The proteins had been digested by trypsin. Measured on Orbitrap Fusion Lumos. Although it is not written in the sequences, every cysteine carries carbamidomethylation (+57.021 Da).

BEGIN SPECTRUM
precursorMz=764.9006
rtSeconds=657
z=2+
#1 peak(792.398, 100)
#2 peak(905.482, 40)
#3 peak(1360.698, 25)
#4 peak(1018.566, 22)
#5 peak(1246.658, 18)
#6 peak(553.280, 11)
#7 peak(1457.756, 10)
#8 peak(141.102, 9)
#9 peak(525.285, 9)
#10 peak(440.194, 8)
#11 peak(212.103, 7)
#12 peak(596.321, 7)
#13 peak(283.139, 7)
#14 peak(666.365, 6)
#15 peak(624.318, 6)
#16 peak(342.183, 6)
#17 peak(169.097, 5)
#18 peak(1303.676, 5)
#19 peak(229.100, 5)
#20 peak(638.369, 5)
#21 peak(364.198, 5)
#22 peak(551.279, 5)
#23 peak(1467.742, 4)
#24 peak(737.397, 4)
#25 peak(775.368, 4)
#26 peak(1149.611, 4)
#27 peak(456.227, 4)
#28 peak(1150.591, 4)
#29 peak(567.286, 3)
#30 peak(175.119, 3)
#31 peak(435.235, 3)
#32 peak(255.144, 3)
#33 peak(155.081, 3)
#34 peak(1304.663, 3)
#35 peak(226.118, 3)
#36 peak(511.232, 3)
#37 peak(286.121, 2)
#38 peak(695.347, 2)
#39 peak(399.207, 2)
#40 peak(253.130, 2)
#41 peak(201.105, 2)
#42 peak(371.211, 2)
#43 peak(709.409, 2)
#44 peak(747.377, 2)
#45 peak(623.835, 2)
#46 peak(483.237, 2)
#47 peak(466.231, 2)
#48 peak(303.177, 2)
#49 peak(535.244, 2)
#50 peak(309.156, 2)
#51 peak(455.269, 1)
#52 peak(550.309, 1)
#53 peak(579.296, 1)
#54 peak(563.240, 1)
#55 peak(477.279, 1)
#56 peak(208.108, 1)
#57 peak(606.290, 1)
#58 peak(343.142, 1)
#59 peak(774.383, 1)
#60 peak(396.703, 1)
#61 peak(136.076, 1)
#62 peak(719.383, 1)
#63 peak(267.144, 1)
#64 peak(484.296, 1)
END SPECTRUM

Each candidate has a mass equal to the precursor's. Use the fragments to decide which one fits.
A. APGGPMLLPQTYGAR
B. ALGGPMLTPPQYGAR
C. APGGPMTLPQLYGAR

Candidate A. b and y ions with a match: 20 for A, 4 for B and 13 for C.

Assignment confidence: 99%
Fragment ions: 175.119 y1; 303.177 y3; 567.286 y5; 695.347 y6; 792.398 y7; 396.703 y7^2+; 905.482 y8; 1018.566 y9; 1149.611 y10; 1246.658 y11; 623.835 y11^2+; 1303.676 y12; 1360.698 y13; 1457.756 y14; 169.097 b2; 226.118 b3; 283.139 b4; 511.232 b6; 624.318 b7; 737.397 b8; 774.383 y7-H2O; 775.368 y7-NH3; 208.108 b3-H2O; 719.383 b8-H2O; 141.102 a2; 255.144 a4; 483.237 a6; 596.321 a7; 709.409 a8; 155.081 internal PG; 201.105 internal PM-CO; 212.103 internal PGG; 229.100 internal PM; 286.121 internal GPM; 309.156 internal PGGP; 342.183 internal PML; 343.142 internal GGPM; 399.207 internal GPML; 440.194 internal PGGPM; 455.269 internal PMLL; 553.280 internal PGGPML; 136.076 imm(Y)